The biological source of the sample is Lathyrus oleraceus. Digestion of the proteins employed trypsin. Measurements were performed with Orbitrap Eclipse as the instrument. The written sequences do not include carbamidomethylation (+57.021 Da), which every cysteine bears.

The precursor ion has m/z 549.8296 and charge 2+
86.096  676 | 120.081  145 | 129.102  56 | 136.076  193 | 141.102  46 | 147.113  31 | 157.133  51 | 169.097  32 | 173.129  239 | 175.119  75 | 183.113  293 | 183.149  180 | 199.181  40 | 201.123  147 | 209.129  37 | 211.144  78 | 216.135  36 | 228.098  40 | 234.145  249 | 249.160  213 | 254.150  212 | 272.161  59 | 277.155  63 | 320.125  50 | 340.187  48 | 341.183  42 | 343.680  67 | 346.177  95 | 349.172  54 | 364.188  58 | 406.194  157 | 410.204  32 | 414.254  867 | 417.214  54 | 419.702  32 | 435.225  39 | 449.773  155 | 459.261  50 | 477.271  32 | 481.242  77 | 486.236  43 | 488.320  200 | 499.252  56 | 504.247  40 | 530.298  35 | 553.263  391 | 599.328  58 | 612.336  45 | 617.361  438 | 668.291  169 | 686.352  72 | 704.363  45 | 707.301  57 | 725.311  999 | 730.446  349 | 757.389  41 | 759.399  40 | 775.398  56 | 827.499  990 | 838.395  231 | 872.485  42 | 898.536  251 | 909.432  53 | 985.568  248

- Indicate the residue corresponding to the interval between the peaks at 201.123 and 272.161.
  The difference is 71.038, which corresponds to alanine (A), residue mass 71.037.

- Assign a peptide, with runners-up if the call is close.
  - LSAPLESLIR: 99%

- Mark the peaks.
  175.12 = y1, 488.32 = y4, 617.36 = y5, 730.45 = y6, 827.50 = y7, 414.25 = y7 2+, 898.54 = y8, 449.77 = y8 2+, 985.57 = y9, 201.12 = b2, 272.16 = b3, 183.11 = b2-H2O, 254.15 = b3-H2O, 173.13 = a2, 141.10 = internal-AP-CO, 169.10 = internal-AP, 183.15 = internal-PL-CO, 211.14 = internal-PL, 340.19 = internal-PLE, 86.10 = imm L/I